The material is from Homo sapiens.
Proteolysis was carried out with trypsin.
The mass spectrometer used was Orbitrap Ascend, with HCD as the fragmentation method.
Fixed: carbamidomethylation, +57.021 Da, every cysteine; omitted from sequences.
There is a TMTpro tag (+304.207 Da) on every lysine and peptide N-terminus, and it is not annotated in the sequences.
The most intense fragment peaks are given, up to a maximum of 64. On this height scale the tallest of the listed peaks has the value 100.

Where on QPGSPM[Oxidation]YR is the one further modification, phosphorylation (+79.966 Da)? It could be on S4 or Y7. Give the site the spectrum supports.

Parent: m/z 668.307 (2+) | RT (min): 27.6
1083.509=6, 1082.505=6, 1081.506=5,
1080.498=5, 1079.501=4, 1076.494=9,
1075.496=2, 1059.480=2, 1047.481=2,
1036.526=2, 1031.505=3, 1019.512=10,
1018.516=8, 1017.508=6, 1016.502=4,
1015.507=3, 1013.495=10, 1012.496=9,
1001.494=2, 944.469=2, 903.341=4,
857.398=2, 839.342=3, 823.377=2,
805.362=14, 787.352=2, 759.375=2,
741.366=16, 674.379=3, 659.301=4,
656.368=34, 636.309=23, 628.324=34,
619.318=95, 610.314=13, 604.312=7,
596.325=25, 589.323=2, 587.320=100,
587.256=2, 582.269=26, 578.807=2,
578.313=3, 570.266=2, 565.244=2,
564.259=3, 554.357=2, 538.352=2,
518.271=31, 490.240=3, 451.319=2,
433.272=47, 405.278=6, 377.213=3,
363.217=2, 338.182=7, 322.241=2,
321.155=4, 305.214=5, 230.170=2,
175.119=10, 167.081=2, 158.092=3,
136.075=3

Checked against y(2) at 338.182 and y(4) at 582.269: S4 fits, no fit for Y7. The site is S4, and the peptide is written QPGS[Phospho]PM[Oxidation]YR.

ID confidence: 98%
Fragment matches: 136.075 -> imm Y | 158.092 -> y(1)-NH3 | 175.119 -> y(1) | 305.214 -> whole tag | 321.155 -> y(2)-NH3 | 338.182 -> y(2) | 405.278 -> a(1) | 433.272 -> b(1) | 518.271 -> y(4)-CH4SO | 564.259 -> y(4)-H2O | 565.244 -> y(4)-NH3 | 582.269 -> y(4) | 619.318 -> precursor-H3PO4^2 | 636.309 -> precursor-CH4SO^2 | 656.368 -> b(4)-H3PO4 | 659.301 -> precursor-H2O^2 | 805.362 -> y(7)-H3PO4 | 839.342 -> y(7)-CH4SO | 903.341 -> y(7)